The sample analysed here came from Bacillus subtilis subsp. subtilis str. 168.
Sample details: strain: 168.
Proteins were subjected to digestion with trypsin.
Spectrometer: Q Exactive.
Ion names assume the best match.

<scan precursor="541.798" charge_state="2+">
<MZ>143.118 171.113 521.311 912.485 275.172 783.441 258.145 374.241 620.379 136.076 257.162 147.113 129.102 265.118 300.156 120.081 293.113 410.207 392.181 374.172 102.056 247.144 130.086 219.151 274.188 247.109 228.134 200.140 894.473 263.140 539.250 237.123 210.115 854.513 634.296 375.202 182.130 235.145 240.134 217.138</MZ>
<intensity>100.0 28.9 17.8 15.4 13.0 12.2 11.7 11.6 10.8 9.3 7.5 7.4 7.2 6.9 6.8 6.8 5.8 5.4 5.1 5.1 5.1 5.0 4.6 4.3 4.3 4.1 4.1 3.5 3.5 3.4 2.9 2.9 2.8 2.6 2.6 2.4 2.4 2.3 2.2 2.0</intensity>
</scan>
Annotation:
102.056 → imm E
120.081 → imm F
129.102 → y1-H2O
130.086 → y1-NH3
136.076 → imm Y
143.118 → a2
147.113 → y1
171.113 → b2
200.140 → int VQ-CO
219.151 → int VF-CO
228.134 → int VQ
235.145 → int YV-CO
247.144 → int VF
257.162 → y2-H2O
258.145 → y2-NH3
263.140 → int YV
265.118 → int EY-CO
275.172 → y2
293.113 → int EY
300.156 → b3
374.172 → int EYV-H2O
374.241 → y3
375.202 → int FVQ
392.181 → int EYV
410.207 → int YVF
521.311 → y4
539.250 → int EYVF
620.379 → y5
783.441 → y6
894.473 → y7-H2O
912.485 → y7
Best candidate: GIEYVFVQK - 99%
PTMs: none
Chemical formula: C52H79N11O14
Theoretical neutral mass: 1081.5808 Da
Matched intensity: 93%
Bonds covered: 7 of 8
Source protein: Glycine--tRNA ligase beta subunit (glyS, P54381)
Protein positions: 112-120
Organism: Bacillus subtilis
Precursor neutral mass: 1081.581 Da